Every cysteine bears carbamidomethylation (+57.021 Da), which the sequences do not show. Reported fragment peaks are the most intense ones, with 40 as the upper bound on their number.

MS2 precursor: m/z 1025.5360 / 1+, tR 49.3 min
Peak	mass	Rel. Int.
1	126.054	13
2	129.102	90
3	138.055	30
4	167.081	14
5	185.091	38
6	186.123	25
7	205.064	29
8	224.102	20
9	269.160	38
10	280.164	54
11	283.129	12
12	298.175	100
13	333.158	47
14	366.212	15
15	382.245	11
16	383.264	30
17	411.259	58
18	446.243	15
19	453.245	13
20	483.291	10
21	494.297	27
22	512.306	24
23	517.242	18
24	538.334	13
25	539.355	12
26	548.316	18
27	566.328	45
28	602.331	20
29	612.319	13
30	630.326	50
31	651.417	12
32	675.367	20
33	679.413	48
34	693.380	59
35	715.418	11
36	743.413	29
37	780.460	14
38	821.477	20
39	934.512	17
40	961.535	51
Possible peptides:
* M[Oxidation]GKPSILTY (confidence 0.99)
Modifications: oxidation on M1 | Molecular formula: C46H76N10O14S | Theoretical neutral mass: 1024.5263 Da | Precursor error: +2.3 ppm | Explained intensity: 67% | Bonds covered: 5 of 8 | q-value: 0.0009 | Protein: Haloacid dehalogenase-like hydrolase domain-containing 5 (HDHD5, Q9BXW7) | Protein positions: 277-285 | Precursor neutral mass: 1024.529 Da | Residues whose order the peaks leave open: M1-G2, P4-S5, T8-Y9
Peak assignments:
PSI internal: 298.175
y6: 693.380
PSIL internal: 411.259
PSI-H2O internal: 280.164
precursor-CH4SO: 961.535
b6: 630.326
b7-CH4SO: 679.413
b3: 333.158
b6-CH4SO: 566.328
b3-CH4SO: 269.160
b2: 205.064
b7: 743.413
PSILT internal: 512.306
a6: 602.331
y7: 821.477
y6-H2O: 675.367
b5: 517.242
b4-CH4SO: 366.212
b8-CH4SO: 780.460
b6-H2O: 612.319
b5-CH4SO: 453.245
y2: 283.129
a7: 715.418

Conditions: The spectra come from peptides that were not subjected to protease digestion. MS/MS acquired on Orbitrap Fusion Lumos.